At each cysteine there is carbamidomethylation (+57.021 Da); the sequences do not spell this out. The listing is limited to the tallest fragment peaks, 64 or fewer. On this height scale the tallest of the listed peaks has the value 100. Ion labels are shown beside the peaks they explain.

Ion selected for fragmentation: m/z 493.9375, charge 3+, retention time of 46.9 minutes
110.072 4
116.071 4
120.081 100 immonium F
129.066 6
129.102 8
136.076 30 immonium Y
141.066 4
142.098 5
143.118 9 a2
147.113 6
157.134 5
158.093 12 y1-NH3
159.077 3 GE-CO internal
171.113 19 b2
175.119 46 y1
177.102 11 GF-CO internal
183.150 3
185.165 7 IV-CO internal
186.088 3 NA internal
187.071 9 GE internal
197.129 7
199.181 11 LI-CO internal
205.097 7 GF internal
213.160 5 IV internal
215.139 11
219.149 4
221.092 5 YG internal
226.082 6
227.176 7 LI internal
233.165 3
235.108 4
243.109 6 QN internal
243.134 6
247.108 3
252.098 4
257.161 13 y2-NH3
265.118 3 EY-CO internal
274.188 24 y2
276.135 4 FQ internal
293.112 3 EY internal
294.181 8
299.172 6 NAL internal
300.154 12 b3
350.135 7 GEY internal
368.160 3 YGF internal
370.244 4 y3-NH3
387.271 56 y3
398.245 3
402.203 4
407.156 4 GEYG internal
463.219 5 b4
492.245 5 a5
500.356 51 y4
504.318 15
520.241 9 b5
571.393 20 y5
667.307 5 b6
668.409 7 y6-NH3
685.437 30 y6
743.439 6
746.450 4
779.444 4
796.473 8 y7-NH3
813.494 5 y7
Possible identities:
  LGEYGFQNALIVR 0.99
Mods: none
Formula: C68H106N18O19
Precursor error: +1.7 ppm
Backbone bonds with an ion: 11 of 12
Precursor neutral mass: 1478.791 Da
Stretches of unproven order: L1-G2

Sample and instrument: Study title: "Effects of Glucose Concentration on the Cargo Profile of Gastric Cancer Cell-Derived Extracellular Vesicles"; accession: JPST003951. The specimen is from Mus musculus. Experimental condition: strain: GAN-KP gastric cancer cells; material: extracellular vesicles from conditioned medium. For digestion, trypsin was used. Spectrometer: Q Exactive.